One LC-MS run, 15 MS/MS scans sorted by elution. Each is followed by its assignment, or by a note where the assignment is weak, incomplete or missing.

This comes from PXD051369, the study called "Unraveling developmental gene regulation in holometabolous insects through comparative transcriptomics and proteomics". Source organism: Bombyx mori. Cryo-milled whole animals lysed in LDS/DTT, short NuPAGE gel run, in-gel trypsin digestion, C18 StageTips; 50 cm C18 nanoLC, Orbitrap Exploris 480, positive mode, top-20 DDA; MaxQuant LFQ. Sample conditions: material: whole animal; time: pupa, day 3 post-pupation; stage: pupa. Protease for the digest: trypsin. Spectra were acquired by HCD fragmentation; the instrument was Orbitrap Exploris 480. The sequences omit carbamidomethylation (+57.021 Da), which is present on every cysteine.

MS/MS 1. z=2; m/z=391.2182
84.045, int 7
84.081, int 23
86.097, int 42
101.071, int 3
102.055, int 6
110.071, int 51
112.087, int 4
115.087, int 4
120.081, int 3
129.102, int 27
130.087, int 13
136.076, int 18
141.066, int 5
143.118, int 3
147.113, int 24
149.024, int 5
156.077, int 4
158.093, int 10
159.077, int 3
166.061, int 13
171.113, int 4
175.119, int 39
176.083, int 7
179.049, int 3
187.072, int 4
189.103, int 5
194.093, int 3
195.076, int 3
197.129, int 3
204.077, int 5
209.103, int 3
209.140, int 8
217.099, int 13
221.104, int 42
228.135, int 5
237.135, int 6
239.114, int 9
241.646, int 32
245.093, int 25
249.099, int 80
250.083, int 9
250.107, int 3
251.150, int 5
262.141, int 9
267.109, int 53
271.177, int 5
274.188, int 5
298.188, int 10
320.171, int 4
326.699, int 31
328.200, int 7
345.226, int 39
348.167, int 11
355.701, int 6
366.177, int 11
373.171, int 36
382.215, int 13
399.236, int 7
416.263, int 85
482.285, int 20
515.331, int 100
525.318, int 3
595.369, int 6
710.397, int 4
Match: EHVAGLR (prob. 0.90)
Peak annotations: 84.05 (E-H2O immonium) | 86.10 (L/I immonium) | 102.06 (a1) | 110.07 (H immonium) | 112.09 (R-NH3 immonium) | 143.12 (internal-VA-CO) | 158.09 (y1-NH3) | 171.11 (internal-VA) | 175.12 (y1) | 209.14 (internal-HV-CO) | 228.14 (internal-VAG) | 237.14 (internal-HV) | 239.11 (a2) | 249.10 (b2-H2O) | 267.11 (b2) | 271.18 (y2-NH3) | 326.70 (y6 2+) | 328.20 (y3-NH3) | 345.23 (y3) | 348.17 (b3-H2O) | 366.18 (b3) | 382.22 (precursor-H2O 2+) | 399.24 (y4-NH3) | 416.26 (y4) | 515.33 (y5)

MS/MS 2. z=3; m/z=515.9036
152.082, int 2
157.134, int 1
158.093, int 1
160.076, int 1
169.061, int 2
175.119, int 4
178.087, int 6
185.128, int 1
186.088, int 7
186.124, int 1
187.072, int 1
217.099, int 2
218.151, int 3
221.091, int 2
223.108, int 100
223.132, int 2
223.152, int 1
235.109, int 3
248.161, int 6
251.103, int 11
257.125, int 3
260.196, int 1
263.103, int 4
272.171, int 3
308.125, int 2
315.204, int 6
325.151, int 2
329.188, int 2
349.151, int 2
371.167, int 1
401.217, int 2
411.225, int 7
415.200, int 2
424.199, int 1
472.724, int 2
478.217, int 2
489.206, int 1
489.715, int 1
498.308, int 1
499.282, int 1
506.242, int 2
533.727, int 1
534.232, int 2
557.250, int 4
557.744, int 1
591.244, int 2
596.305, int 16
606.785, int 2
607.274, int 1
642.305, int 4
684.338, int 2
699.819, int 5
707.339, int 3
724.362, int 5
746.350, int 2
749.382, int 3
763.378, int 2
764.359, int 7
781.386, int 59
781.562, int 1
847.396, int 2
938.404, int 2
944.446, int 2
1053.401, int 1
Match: FDAVHRDEDDQAK (prob. 0.85)
Peak annotations: 218.15 (y2) | 235.11 (a2) | 263.10 (b2) | 415.20 (b4-H2O) | 534.23 (b9-H2O 2+) | 557.25 (y9 2+) | 606.79 (y10 2+) | 642.31 (y11 2+) | 699.82 (y12 2+)
Likely co-fragmented peptide: SYGQGQYTK/2 at m/z 516.24, with 248.16 (y2) | 251.10 (b2) | 308.13 (b3) | 411.23 (y3) | 596.31 (y5) | 724.36 (y6) | 781.39 (y7) | 944.45 (y8)

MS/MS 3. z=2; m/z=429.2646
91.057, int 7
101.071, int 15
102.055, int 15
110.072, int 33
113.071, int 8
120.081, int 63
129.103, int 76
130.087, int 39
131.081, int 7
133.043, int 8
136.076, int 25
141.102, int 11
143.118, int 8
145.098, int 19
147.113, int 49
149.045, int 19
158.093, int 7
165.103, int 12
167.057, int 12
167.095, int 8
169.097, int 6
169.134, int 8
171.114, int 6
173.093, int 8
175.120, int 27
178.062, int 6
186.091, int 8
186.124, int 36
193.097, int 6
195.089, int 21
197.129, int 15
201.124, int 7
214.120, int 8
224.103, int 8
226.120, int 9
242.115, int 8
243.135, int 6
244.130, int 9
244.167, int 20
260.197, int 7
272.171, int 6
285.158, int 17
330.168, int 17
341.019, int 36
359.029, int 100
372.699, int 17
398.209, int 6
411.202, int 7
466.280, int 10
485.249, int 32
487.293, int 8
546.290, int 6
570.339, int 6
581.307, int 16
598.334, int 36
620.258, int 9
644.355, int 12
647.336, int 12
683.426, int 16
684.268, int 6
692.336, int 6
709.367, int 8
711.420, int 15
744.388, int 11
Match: no reliable match

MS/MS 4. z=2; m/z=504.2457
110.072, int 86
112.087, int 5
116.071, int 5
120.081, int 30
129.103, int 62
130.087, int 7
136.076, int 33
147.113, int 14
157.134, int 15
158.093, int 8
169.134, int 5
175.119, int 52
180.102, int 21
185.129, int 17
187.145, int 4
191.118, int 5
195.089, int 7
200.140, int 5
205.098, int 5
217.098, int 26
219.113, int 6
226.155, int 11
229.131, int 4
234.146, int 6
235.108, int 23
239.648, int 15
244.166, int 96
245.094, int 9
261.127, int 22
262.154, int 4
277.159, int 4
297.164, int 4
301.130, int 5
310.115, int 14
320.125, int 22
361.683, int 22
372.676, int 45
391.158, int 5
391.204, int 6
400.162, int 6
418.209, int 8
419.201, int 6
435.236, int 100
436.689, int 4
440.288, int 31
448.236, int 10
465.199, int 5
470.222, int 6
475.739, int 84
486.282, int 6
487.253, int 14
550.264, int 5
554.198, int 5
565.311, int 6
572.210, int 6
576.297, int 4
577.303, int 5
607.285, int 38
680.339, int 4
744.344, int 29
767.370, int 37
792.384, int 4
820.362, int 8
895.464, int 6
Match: no reliable match

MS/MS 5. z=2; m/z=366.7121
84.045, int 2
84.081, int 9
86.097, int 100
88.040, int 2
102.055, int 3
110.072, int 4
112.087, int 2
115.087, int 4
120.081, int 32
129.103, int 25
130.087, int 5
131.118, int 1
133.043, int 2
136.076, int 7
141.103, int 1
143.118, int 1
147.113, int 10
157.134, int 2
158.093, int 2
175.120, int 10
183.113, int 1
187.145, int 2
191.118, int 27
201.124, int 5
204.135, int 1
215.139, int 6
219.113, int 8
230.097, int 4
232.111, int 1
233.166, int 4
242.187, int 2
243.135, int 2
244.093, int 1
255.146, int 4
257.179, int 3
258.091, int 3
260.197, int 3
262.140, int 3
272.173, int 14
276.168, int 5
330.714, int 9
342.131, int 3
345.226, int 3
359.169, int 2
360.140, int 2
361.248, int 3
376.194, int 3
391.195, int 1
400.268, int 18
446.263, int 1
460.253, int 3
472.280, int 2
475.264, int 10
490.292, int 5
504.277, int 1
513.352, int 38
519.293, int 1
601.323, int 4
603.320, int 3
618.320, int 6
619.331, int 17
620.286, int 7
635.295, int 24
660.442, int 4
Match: not identified

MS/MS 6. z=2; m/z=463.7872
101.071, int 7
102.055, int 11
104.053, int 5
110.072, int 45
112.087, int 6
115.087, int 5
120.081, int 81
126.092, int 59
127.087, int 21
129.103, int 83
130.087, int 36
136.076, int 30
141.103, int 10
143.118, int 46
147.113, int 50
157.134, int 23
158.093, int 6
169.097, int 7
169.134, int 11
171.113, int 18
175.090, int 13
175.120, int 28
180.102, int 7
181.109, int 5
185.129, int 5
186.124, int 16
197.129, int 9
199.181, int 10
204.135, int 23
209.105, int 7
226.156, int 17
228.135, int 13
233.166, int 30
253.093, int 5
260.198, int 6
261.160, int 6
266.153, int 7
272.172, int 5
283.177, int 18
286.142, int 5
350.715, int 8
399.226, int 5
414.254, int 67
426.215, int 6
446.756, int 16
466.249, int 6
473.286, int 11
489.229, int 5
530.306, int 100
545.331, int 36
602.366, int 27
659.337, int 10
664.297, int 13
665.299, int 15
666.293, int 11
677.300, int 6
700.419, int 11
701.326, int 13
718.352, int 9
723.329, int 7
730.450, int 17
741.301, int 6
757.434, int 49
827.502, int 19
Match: unknown

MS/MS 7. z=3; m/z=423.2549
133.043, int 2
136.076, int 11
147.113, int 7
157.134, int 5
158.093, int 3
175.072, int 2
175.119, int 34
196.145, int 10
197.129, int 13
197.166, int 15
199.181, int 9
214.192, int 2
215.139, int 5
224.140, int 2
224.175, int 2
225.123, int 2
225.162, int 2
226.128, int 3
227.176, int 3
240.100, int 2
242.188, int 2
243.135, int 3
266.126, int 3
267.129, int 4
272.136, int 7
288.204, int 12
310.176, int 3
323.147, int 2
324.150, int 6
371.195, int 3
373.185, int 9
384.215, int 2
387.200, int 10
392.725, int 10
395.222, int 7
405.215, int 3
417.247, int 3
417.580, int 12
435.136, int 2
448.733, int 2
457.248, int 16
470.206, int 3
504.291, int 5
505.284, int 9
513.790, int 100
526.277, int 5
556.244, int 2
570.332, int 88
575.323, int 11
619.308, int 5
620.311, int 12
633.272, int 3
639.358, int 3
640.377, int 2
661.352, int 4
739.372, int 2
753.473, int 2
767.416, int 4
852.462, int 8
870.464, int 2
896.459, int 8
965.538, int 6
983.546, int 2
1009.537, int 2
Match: no peptide assigned

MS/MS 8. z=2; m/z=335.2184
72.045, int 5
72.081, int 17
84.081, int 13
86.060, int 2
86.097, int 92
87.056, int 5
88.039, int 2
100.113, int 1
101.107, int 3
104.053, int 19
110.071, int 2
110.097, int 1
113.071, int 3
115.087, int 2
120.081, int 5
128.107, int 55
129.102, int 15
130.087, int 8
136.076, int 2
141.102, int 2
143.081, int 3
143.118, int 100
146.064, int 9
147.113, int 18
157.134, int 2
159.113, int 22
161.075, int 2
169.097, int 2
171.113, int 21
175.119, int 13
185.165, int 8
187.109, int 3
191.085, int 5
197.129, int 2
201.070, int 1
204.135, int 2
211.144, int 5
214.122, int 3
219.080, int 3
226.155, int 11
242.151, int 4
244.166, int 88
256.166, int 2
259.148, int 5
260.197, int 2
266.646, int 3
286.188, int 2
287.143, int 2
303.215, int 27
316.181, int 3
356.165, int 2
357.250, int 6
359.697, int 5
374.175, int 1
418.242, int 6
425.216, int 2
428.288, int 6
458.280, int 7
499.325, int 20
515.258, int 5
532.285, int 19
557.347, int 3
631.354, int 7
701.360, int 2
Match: GLAAIPK (prob. 0.80)
Peak annotations: 84.08 (K-NH3 immonium) | 86.10 (L/I immonium) | 101.11 (K immonium) | 115.09 (internal-AA-CO) | 129.10 (y1-H2O) | 130.09 (y1-NH3) | 143.08 (internal-AA) | 143.12 (a2) | 147.11 (y1) | 171.11 (b2) | 211.14 (internal-IP) | 226.16 (y2-H2O) | 242.15 (b3) | 244.17 (y2) | 256.17 (internal-LAA) | 357.25 (y3) | 428.29 (y4) | 499.33 (y5)

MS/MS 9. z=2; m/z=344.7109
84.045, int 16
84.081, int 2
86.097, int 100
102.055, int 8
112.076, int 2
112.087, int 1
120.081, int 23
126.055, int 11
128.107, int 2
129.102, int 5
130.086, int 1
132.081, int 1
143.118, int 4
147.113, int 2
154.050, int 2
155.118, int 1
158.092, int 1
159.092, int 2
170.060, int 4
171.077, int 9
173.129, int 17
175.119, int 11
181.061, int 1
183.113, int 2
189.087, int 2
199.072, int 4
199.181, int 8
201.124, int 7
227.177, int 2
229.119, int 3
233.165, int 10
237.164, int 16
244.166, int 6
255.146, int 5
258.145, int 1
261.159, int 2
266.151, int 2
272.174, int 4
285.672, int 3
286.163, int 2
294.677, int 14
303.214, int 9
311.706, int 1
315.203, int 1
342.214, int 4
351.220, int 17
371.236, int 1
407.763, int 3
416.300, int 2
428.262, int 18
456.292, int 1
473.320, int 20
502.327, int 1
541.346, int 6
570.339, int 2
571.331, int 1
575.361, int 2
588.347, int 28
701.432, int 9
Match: no reliable match

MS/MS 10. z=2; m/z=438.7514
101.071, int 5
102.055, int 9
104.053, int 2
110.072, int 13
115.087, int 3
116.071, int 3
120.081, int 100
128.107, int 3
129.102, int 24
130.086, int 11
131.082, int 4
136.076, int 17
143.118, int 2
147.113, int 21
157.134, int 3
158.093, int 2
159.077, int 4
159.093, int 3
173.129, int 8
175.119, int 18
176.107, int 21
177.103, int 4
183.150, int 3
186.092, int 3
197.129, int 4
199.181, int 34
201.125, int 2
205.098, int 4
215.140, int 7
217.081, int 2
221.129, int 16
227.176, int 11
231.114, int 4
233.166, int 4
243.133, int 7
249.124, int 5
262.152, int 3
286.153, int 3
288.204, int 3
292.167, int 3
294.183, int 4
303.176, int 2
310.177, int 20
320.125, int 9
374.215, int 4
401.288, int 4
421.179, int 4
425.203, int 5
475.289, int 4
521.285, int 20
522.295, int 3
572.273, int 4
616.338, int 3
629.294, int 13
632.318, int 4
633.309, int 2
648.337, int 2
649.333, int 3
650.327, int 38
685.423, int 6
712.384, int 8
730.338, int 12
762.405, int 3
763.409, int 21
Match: ILEFAQR (prob. 0.95)
Peak annotations: 101.07 (Q immonium) | 102.06 (E immonium) | 120.08 (F immonium) | 158.09 (y1-NH3) | 175.12 (y1) | 199.18 (a2) | 215.14 (internal-LE-CO) | 227.18 (b2) | 243.13 (internal-LE) | 286.15 (y2-NH3) | 303.18 (y2) | 374.22 (y3) | 521.29 (y4) | 632.32 (y5-H2O) | 650.33 (y5) | 763.41 (y6)

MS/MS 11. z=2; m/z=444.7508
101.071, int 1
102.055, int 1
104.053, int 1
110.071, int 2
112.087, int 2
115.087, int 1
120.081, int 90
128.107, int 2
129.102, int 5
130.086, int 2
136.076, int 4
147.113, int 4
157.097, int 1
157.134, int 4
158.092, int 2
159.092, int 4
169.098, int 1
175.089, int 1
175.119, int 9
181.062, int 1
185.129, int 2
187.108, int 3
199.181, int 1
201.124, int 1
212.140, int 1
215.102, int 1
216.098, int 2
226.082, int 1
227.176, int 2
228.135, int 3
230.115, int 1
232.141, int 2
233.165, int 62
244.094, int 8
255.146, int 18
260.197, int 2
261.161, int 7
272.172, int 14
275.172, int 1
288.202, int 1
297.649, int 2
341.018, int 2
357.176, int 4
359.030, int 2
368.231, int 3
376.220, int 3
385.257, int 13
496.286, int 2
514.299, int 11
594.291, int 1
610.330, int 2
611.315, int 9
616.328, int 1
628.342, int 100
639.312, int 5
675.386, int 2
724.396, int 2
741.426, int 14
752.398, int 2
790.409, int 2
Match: FINELPR (prob. 0.98)
Peak annotations: 102.06 (E immonium) | 112.09 (R-NH3 immonium) | 120.08 (F immonium) | 158.09 (y1-NH3) | 175.12 (y1) | 216.10 (internal-NE-CO) | 226.08 (internal-NE-H2O) | 228.14 (internal-IN) | 233.17 (a2) | 244.09 (internal-NE) | 255.15 (y2-NH3) | 261.16 (b2) | 272.17 (y2) | 357.18 (internal-INE) | 368.23 (y3-NH3) | 385.26 (y3) | 496.29 (y4-H2O) | 514.30 (y4) | 610.33 (y5-H2O) | 611.32 (y5-NH3) | 628.34 (y5) | 724.40 (y6-NH3) | 741.43 (y6)

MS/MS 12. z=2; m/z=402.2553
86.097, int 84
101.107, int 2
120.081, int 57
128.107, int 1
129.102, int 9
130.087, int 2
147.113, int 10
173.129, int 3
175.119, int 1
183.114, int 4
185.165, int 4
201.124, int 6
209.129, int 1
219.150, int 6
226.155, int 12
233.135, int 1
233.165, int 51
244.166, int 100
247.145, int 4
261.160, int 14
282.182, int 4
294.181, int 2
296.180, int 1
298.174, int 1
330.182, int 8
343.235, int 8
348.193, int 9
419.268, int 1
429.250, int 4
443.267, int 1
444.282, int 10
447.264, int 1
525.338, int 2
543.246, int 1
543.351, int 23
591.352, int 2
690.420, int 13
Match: LFVTVPK (prob. 0.98)
Peak annotations: 86.10 (L/I immonium) | 101.11 (K immonium) | 120.08 (F immonium) | 129.10 (y1-H2O) | 130.09 (y1-NH3) | 147.11 (y1) | 173.13 (internal-VT-CO) | 183.11 (internal-VT-H2O) | 201.12 (internal-VT) | 219.15 (internal-FV-CO) | 226.16 (y2-H2O) | 233.17 (a2) | 244.17 (y2) | 247.15 (internal-FV) | 261.16 (b2) | 298.17 (internal-TVP) | 330.18 (internal-FVT-H2O) | 343.24 (y3) | 348.19 (internal-FVT) | 443.27 (b4-H2O) | 444.28 (y4) | 447.26 (internal-FVTV) | 525.34 (y5-H2O) | 543.35 (y5) | 690.42 (y6)

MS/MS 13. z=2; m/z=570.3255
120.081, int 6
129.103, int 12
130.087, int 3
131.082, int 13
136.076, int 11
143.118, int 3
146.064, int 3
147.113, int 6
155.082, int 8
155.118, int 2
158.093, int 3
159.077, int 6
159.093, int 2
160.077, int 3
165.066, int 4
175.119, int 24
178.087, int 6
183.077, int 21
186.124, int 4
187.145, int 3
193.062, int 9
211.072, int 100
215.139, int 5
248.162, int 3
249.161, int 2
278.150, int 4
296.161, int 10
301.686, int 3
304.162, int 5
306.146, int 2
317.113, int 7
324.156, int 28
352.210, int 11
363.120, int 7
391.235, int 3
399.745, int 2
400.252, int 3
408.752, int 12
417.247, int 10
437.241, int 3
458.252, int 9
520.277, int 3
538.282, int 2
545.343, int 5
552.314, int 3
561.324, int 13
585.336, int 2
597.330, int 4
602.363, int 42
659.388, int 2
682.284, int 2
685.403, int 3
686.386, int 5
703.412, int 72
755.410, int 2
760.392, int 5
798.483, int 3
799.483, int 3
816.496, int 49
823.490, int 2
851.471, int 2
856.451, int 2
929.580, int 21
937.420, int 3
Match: no confident match

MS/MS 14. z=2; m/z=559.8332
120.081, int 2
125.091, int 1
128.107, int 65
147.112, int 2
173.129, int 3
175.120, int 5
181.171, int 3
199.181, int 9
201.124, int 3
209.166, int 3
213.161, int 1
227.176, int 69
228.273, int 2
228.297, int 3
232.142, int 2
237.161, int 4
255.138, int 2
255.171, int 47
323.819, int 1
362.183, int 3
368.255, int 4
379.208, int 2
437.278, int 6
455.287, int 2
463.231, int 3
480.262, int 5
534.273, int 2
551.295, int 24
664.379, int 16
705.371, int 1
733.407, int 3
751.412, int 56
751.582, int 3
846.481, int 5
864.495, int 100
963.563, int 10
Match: not identified

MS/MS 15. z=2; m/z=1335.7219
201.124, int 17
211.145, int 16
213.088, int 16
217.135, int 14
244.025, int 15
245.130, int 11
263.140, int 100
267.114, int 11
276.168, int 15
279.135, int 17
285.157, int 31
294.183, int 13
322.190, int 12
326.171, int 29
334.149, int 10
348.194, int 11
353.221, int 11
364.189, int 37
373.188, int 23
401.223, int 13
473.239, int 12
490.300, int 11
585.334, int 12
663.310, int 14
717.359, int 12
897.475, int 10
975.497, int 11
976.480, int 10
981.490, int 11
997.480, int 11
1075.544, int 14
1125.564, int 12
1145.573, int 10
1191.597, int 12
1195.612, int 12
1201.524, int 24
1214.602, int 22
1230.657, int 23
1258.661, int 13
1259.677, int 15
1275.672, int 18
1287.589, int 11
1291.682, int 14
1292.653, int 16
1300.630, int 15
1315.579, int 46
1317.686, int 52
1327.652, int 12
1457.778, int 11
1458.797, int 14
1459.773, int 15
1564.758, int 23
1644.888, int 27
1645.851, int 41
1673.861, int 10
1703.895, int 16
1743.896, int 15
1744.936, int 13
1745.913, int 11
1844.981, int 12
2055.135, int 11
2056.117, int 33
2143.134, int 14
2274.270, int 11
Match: GNLIMSPITVWTVLAVIAEGASGNTR (prob. 0.70)
Peak annotations: 276.17 (y2) | 285.16 (b3) | 373.19 (y3-NH3) | 975.50 (y10) | 1145.57 (y12) | 1195.61 (b11-NH3) | 1258.66 (y13) | 1458.80 (y15) | 1644.89 (y16) | 1844.98 (y18) | 2055.14 (y20)